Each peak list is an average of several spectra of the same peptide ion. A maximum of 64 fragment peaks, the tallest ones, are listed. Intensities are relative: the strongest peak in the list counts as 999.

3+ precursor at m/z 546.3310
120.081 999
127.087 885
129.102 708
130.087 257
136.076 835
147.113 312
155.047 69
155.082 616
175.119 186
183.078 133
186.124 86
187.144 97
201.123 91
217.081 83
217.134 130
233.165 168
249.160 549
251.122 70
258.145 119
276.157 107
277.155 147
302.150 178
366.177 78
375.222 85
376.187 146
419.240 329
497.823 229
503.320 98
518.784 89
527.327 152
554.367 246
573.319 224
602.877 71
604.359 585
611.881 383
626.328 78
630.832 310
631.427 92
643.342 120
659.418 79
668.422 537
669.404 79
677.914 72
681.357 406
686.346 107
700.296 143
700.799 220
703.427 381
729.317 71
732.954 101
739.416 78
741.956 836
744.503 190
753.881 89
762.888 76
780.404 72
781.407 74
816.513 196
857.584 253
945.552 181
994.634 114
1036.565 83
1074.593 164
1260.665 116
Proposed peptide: GPFIDLHLLKKVEK
Reliability: very strong
Alternatives: none in contention
Mods: none
Elemental formula: C78H129N19O19
Calculated mass: 1635.9712 Da
Bond coverage: 12 of 13
Species: Escherichia coli
Order not shown by the fragments: L9-K10
Assigned peaks: 120.08 is imm(F), 127.09 is a2, 129.10 is y1-H2O, 130.09 is y1-NH3, 147.11 is y1, 155.08 is b2, 258.15 is y2-H2O, 276.16 is y2, 302.15 is b3, 366.18 is int. DLH, 375.22 is y3, 376.19 is int. FID, 497.82 is y8^2, 503.32 is y4, 527.33 is y13^3, 554.37 is y9^2, 602.88 is y10-H2O^2, 611.88 is y10^2, 643.34 is b6, 659.42 is y11-H2O^2, 668.42 is y11^2, 732.95 is y12-H2O^2, 741.96 is y12^2, 744.50 is y6, 780.40 is b7, 857.58 is y7, 994.63 is y8

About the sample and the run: The sample was obtained from Escherichia coli. For these spectra the fragmentation method was HCD.